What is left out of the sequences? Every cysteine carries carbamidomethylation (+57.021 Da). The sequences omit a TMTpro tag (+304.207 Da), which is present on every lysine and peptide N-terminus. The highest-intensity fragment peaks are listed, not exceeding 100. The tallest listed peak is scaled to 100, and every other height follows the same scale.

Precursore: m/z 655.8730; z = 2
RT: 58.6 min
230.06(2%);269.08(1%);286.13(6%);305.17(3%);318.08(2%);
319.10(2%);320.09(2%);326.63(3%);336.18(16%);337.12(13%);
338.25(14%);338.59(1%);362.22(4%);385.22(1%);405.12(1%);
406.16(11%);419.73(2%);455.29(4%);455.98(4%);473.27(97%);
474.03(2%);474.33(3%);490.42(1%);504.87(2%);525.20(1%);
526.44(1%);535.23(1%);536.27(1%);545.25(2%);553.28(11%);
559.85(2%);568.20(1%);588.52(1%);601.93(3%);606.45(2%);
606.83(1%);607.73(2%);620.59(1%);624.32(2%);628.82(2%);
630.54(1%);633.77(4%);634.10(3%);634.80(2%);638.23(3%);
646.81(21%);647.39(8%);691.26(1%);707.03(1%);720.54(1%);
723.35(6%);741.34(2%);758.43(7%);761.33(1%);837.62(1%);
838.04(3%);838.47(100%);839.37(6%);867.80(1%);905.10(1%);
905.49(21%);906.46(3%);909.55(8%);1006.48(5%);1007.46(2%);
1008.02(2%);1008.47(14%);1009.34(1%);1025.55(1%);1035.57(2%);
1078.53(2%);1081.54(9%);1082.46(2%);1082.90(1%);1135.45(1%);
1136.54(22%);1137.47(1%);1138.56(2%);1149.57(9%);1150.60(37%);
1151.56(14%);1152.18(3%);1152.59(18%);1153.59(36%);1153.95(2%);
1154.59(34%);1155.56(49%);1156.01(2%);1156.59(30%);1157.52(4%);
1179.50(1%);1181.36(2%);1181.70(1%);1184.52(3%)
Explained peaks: 406.16 b1, 455.29 y4-H2O, 473.27 y4, 553.28 b2, 624.32 a3, 646.81 precursor-H2O²⁺, 723.35 b4, 758.43 y7, 838.47 b5, 839.37 b5+i, 905.49 y8, 906.46 y8+i, 909.55 b6, 1008.47 b7, 1009.34 b7+i, 1136.54 b8, 1137.47 b8+i
Possible identities:
1. TFVADAVQR | confident
Calculated mass: 1309.7315 Da | Mass error: -0.0 ppm | Protein's organism: Streptomyces formicae | Observed mass: 1309.731 Da | Residues the ladder does not order: V3-A4

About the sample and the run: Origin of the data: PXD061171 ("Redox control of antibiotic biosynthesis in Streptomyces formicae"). Taxonomy: Streptomyces formicae. The sample: material: whole-cell biomass; medium: SFM agar; time: 5 days growth. The digest was prepared with trypsin. MS/MS on Orbitrap Eclipse, fragmentation by CID. Fragment tolerance: 0.5 m/z.